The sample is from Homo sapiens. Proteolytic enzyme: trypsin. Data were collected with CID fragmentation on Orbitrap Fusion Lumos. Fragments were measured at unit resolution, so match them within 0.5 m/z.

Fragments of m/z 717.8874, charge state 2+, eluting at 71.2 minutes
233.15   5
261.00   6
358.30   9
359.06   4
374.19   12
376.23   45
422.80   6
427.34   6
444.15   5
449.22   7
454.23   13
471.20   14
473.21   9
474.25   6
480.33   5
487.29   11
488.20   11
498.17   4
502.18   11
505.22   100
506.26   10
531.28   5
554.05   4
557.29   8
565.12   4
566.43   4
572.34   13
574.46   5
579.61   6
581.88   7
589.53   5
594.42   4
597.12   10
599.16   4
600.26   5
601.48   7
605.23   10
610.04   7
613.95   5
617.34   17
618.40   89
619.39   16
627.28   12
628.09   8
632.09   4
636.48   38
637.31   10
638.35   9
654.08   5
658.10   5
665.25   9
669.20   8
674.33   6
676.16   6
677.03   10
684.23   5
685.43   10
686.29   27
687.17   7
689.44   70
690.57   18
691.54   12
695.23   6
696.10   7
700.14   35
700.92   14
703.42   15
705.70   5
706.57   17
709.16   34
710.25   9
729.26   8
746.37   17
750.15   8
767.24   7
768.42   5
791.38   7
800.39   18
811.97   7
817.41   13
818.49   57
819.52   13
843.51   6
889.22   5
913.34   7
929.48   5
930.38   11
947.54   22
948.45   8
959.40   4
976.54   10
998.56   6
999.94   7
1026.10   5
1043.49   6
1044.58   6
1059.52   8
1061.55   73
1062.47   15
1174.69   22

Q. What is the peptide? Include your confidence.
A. YPINEEALEK[+229.1629]
Assignment confidence: 99%

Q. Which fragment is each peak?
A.
233.15: a2
358.30: y1-H2O
374.19: b3
376.23: y1
471.20: b4-NH3
487.29: y2-H2O
505.22: y2
506.26: y2 M+1
531.28: y7(2+)
600.26: b5-NH3
601.48: y3-NH3
617.34: b5
618.40: y3
619.39: y3 M+1
636.48: y9(2+)
689.44: y4
690.57: y4 M+1
709.16: parent-H2O(2+)
729.26: b6-NH3
746.37: b6
800.39: b7-NH3
817.41: b7
818.49: y5
819.52: y5 M+1
913.34: b8-NH3
929.48: y6-H2O
930.38: b8
947.54: y6
948.45: y6 M+1
1043.49: y7-H2O
1044.58: y7-NH3
1059.52: b9
1061.55: y7
1062.47: y7 M+1
1174.69: y8

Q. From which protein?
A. 1-phosphatidylinositol 4,5-bisphosphate phosphodiesterase gamma-1 (PLCG1, P19174), residues 754 to 763.

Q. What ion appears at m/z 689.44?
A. m/z 689.44 corresponds to y4, i.e. the last 4 residues (ALEK), charge 1+.